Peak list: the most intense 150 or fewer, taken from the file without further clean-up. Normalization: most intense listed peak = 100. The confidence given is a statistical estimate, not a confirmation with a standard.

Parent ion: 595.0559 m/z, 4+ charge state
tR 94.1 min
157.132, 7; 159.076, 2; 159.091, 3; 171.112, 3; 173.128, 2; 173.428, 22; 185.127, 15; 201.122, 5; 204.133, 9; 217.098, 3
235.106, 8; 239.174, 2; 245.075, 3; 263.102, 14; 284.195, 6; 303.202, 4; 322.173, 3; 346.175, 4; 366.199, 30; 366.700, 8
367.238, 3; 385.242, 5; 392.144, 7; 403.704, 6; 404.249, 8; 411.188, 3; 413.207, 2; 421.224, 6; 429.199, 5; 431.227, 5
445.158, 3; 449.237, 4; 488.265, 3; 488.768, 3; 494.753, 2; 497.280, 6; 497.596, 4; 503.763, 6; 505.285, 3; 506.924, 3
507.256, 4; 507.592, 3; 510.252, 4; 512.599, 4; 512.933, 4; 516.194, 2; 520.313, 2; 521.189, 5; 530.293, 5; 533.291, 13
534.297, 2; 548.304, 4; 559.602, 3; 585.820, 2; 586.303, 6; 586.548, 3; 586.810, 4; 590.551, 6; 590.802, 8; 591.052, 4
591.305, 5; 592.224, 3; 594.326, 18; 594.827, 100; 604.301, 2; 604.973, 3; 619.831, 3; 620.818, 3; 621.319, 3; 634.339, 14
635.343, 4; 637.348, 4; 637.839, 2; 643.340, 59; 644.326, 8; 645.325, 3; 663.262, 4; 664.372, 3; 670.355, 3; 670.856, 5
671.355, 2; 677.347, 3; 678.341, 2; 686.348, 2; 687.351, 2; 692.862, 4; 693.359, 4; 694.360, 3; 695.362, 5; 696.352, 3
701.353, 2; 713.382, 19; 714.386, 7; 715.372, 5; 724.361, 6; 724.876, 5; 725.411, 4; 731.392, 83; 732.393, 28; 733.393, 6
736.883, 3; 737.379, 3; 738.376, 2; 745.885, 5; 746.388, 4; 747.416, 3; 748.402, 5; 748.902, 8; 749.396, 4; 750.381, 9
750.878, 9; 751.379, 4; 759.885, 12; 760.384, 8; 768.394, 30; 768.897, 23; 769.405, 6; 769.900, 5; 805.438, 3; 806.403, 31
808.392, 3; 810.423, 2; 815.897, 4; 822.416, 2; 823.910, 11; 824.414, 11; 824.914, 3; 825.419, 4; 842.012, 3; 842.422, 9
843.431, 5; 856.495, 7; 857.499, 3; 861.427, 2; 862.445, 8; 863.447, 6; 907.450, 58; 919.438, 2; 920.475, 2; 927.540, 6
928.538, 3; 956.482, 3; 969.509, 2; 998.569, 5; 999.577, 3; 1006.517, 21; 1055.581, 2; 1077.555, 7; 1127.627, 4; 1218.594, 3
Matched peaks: 159.091 is imm. W | 204.133 is y2 | 235.106 is a2 | 263.102 is b2 | 303.202 is y3 | 366.199 is y7^2 | 366.700 is y7^2 M+1 | 392.144 is b3 | 404.249 is y4 | 421.224 is y8-H2O^2 | 429.199 is int PTET | 445.158 is int DEEA | 506.924 is b14^3 | 507.256 is b14^3 M+1 | 507.592 is b14^3 M+2 | 521.189 is b4 | 533.291 is y5 | 534.297 is y5 M+1 | 590.551 is precursor-H2O^4 | 590.802 is precursor-NH3^4 | 591.052 is precursor-NH3^4 M+1 | 591.305 is precursor-NH3^4 M+2 | 592.224 is b5 | 634.339 is y6 | 635.343 is y6 M+1 | 663.262 is b6 | 713.382 is y7-H2O | 714.386 is y7-H2O M+1 | 724.361 is b13^2 | 731.392 is y7 | 732.393 is y7 M+1 | 733.393 is y7 M+2 | 750.878 is b14-H2O^2 | 751.379 is b14-H2O^2 M+1 | 759.885 is b14^2 | 760.384 is b14^2 M+1 | 823.910 is b15^2 | 824.414 is b15^2 M+1 | 824.914 is b15^2 M+2 | 825.419 is b15^2 M+3 | 842.422 is y8-NH3 | 843.431 is y8-NH3 M+1
Top candidate: FDEEAAKKWLATGAQPTETVGK
Conf.: 99%
Calculated mass: 2376.1961 Da; Mass error: -0.7 ppm; Share of listed intensity explained: 35%; Bonds covered: 13 of 21; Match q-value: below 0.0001; Measured neutral mass: 2376.194 Da

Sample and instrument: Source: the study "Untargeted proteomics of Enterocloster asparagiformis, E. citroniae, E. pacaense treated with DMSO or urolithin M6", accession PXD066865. Cleaved with trypsin. Tandem mass spectra were obtained on Orbitrap Fusion.